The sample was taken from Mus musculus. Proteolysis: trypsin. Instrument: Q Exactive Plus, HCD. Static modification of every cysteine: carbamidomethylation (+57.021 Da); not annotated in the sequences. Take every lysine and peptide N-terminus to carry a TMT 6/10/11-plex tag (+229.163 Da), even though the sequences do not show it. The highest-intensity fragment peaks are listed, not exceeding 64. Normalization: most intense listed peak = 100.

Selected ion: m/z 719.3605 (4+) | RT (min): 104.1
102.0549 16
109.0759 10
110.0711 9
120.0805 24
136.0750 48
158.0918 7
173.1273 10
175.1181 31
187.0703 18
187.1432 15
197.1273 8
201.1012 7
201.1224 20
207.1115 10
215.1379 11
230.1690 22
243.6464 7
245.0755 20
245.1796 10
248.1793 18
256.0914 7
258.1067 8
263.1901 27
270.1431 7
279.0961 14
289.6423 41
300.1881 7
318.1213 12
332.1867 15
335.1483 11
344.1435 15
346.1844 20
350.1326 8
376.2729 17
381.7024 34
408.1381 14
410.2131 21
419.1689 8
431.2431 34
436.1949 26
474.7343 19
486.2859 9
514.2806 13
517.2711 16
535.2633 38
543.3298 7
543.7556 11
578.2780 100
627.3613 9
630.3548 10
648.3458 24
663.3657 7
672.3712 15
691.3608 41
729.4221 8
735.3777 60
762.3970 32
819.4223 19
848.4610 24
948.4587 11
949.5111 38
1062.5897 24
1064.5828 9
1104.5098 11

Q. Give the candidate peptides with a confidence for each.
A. {"GSGM[+15.9949]IAGESSLAYDEVITISLVTCR": "99%"}

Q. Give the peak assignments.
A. 102.0549 = immonium E | 136.0750 = immonium Y | 158.0918 = y1-NH3 | 173.1273 = int SL-CO | 175.1181 = y1 | 187.0703 = int GE | 187.1432 = int IT-CO | 197.1273 = int IT-H2O | 201.1224 = int SL | 215.1379 = int IT | 230.1690 = cleaved tag | 245.0755 = int DE | 258.1067 = int AGE | 279.0961 = int YD | 300.1881 = int SLV | 318.1213 = y2-NH3 | 335.1483 = y2 | 344.1435 = int DEV | 350.1326 = int AYD | 408.1381 = int YDE | 419.1689 = y3-NH3 | 431.2431 = b3 | 436.1949 = y3 | 514.2806 = b4-CH4SO | 535.2633 = y4 | 578.2780 = b4 | 627.3613 = b5-CH4SO | 648.3458 = y5 | 663.3657 = a5 | 691.3608 = b5 | 735.3777 = y6 | 762.3970 = b6 | 819.4223 = b7 | 848.4610 = y7 | 948.4587 = b8 | 949.5111 = y8 | 1062.5897 = y9 | 1104.5098 = b10-H2O

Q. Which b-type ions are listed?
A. b3, b4, b5, b6, b7 and b8.

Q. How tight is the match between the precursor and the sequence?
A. Calculated m/z: 719.3661; error: -7.8 ppm.

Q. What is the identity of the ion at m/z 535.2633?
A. m/z 535.2633 represents y4, namely the last 4 residues (VTCR), charge 1+.

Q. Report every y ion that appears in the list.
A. y1, y2, y3, y4, y5, y6, y7, y8 and y9.